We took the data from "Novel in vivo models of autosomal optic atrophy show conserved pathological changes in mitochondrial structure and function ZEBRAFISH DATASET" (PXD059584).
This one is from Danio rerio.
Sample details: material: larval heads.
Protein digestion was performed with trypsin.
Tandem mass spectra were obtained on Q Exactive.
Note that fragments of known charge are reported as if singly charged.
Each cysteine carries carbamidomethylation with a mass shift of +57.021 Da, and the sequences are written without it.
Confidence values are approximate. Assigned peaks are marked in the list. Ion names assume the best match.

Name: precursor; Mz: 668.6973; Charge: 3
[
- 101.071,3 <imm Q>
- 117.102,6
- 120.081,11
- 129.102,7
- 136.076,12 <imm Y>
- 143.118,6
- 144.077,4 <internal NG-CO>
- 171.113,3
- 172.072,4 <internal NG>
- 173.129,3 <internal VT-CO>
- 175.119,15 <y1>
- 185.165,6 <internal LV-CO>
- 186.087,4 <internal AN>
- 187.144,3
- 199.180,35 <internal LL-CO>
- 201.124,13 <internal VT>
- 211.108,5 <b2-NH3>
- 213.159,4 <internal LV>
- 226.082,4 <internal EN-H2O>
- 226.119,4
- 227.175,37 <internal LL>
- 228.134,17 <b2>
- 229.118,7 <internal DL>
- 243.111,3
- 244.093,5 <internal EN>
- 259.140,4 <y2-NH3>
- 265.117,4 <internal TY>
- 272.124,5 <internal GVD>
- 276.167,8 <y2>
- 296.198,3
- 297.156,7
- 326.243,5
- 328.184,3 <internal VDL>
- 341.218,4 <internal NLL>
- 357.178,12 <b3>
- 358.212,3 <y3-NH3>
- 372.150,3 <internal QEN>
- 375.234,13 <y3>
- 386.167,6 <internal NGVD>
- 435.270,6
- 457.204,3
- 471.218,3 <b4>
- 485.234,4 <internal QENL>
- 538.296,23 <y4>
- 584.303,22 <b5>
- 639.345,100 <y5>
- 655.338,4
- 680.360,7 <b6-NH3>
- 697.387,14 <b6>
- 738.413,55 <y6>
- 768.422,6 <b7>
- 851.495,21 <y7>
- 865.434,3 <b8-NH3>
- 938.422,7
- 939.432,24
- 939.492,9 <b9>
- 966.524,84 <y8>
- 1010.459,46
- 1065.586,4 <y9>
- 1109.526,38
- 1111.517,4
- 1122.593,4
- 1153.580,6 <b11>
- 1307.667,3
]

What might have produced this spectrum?
VQENLLANGVDLVTYVTR
ID confidence: 0.99

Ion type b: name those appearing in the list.
b2, b3, b4, b5, b6, b7, b9 and b11.

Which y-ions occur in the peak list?
y1, y2, y3, y4, y5, y6, y7, y8 and y9.

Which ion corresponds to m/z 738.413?
m/z 738.413 corresponds to y6, i.e. the last 6 residues (VTYVTR), charge 1+.

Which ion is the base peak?
m/z 639.345: y5, the last 5 residues (TYVTR), charge 1+.